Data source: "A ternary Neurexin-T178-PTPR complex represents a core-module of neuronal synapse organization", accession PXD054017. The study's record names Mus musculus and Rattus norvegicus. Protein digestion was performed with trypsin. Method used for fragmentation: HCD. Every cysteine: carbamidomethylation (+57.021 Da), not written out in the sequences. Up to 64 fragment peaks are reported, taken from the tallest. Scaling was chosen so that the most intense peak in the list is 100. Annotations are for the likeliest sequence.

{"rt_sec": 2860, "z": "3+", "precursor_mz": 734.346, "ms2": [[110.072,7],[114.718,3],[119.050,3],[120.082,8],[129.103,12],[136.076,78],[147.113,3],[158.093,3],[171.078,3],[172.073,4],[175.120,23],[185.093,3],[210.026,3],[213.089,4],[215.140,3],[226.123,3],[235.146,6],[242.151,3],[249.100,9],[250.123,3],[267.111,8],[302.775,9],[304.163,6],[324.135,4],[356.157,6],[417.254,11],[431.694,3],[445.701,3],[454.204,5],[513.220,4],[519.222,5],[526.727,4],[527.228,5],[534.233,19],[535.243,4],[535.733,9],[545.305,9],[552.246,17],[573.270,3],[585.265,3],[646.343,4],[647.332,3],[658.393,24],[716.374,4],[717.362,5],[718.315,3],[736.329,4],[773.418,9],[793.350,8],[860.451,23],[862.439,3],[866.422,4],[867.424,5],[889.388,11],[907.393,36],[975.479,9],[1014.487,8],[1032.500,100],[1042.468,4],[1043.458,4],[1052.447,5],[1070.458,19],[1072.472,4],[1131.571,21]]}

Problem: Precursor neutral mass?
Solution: Computed: 2200.016 Da. Method: (m/z − 1.00728) × 3.

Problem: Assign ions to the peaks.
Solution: 175.120 y1 | 304.163 y2 | 545.305 y4 | 658.393 y5 | 773.418 y6 | 860.451 y7 | 975.479 y8 | 1032.500 y9 | 1131.571 y10 | 267.111 b2 | 324.135 b3 | 552.246 b5 | 736.329 b7 | 793.350 b8 | 907.393 b9 | 454.204 b9^2 | 1070.458 b10 | 535.733 b10^2 | 585.265 b11^2 | 158.093 y1-NH3 | 1014.487 y9-H2O | 249.100 b2-H2O | 534.233 b5-H2O | 718.315 b7-H2O | 889.388 b9-H2O | 1052.447 b10-H2O | 526.727 b10-H2O^2 | 1042.468 a10 | 172.073 internal GN | 185.093 internal PS | 213.089 internal DP | 242.151 internal LQ | 356.157 internal PSGN | 519.222 internal PSGNY | 110.072 imm. H | 136.076 imm. Y | 527.228 b10-H2O^2+i

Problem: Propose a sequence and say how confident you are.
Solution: EHGIDPSGNYVGDSDLQLER
Certainty: 0.99

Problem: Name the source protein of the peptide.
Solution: Tubulin beta-3 chain (Tubb3, Q9ERD7, Mus musculus), residues 27 to 46.